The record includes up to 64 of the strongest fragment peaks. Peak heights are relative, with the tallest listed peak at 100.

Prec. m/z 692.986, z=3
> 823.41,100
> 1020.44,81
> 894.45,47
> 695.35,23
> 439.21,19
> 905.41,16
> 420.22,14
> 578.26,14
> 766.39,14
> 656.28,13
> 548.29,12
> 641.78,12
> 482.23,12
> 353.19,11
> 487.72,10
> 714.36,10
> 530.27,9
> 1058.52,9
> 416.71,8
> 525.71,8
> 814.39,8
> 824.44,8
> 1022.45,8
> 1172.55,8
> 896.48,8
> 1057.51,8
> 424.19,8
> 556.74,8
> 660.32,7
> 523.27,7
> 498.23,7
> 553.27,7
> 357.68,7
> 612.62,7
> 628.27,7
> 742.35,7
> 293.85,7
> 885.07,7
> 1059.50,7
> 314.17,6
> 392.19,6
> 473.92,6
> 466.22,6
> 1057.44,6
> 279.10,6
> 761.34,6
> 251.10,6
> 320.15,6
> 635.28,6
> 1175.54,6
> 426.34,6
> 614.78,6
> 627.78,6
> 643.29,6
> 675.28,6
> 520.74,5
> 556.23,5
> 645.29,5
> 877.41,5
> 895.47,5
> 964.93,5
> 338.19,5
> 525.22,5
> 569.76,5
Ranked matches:
* SHKEPYYDYAGAFQC(+57.02)LK (secure, 99%)
Modifications: carbamidomethylation on C15 | Elemental formula: C95H133N23O28S | Matched intensity: 62% | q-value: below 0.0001 | Order taken from the database: S1-K3, P5-Y6, C15-K17
Peak identities:
> 823.41,100 "y7"
> 1020.44,81 "b8"
> 894.45,47 "y8"
> 695.35,23 "y5"
> 439.21,19 "y8-NH3²⁺"
> 905.41,16 "b7"
> 420.22,14 "y3"
> 578.26,14 "y10-NH3²⁺"
> 766.39,14 "y6"
> 656.28,13 "b11²⁺"
> 548.29,12 "y4"
> 641.78,12 "?"
> 482.23,12 "b4"
> 353.19,11 "b3"
> 487.72,10 "?"
> 714.36,10 "?"
> 530.27,9 "y4-H2O"
> 1058.52,9 "y9 M+1"
> 416.71,8 "?"
> 525.71,8 "?"
> 814.39,8 "?"
> 824.44,8 "?"
> 1022.45,8 "?"
> 1172.55,8 "y10"
> 896.48,8 "?"
> 1057.51,8 "y9"
> 424.19,8 "int. PYY"
> 556.74,8 "?"
> 660.32,7 "?"
> 523.27,7 "?"
> 498.23,7 "?"
> 553.27,7 "?"
> 357.68,7 "?"
> 612.62,7 "?"
> 628.27,7 "?"
> 742.35,7 "b6"
> 293.85,7 "?"
> 885.07,7 "?"
> 1059.50,7 "?"
> 314.17,6 "?"
> 392.19,6 "?"
> 473.92,6 "?"
> 466.22,6 "?"
> 1057.44,6 "?"
> 279.10,6 "int. YD"
> 761.34,6 "?"
> 251.10,6 "int. YD-CO"
> 320.15,6 "?"
> 635.28,6 "?"
> 1175.54,6 "?"
> 426.34,6 "?"
> 614.78,6 "?"
> 627.78,6 "b10²⁺"
> 643.29,6 "?"
> 675.28,6 "?"
> 520.74,5 "y9-NH3²⁺"
> 556.23,5 "?"
> 645.29,5 "?"
> 877.41,5 "?"
> 895.47,5 "?"
> 964.93,5 "?"
> 338.19,5 "?"
> 525.22,5 "?"
> 569.76,5 "?"

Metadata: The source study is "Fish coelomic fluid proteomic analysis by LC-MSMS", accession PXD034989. Digestion enzyme: trypsin. Measurements were performed with timsTOF Pro as the instrument.